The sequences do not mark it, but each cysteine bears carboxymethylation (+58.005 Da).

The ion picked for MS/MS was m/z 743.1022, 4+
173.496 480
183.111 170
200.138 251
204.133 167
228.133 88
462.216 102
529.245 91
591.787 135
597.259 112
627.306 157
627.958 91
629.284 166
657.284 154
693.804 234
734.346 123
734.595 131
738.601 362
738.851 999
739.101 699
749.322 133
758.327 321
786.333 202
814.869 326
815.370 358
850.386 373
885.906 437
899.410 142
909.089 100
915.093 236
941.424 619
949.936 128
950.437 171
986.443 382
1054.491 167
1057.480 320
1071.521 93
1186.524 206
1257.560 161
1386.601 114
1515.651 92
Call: not identified
Measured neutral mass: 2968.380 Da

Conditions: Taxon: Sus scrofa. Recorded for this sample: material: vocal fold; treatment: decellularized. Proteins were proteolysed with trypsin. MS instrument: Orbitrap Fusion.